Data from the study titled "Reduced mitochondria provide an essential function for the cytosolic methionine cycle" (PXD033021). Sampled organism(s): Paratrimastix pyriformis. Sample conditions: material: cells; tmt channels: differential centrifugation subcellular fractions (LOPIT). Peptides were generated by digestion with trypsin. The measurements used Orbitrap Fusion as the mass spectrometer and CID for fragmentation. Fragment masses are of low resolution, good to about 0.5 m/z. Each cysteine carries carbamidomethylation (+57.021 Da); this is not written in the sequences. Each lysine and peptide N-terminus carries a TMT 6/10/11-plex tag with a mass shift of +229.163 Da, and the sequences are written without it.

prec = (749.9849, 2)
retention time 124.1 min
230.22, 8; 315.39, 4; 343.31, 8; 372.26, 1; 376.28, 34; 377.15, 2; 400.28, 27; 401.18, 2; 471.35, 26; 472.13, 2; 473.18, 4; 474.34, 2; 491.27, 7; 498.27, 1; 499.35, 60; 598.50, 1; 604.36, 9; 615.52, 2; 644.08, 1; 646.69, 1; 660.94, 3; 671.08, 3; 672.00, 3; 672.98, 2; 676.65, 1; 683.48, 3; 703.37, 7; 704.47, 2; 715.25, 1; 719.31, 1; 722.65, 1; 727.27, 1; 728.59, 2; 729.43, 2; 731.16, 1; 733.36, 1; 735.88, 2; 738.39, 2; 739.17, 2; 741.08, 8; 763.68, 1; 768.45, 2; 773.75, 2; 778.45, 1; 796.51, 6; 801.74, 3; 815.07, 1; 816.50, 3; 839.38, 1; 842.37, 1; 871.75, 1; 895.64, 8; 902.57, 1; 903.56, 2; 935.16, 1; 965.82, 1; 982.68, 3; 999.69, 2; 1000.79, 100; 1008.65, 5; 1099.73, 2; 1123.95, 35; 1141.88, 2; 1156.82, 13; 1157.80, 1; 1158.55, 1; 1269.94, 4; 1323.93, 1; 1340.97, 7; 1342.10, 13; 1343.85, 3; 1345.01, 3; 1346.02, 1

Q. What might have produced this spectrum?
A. LGVPSLVIDK
Estimated confidence: 0.99

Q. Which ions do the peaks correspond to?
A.
1000.79 y7
499.35 b3
376.28 y1
400.28 b2
471.35 a3
1156.82 y9
604.36 y3
895.64 b7
343.31 b1
741.08 prec-H2O 2+
703.37 y4
491.27 y2
796.51 b6
1008.65 b8
315.39 a1
683.48 b5
816.50 y5
982.68 y7-H2O
903.56 y6
1099.73 y8
401.18 b2 M+1
377.15 y1 M+1
704.47 y4 M+1
1157.80 y9 M+1

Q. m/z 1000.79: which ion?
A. You are looking at y7 at m/z 1000.79, which corresponds to the last 7 residues (PSLVIDK), charge 1+.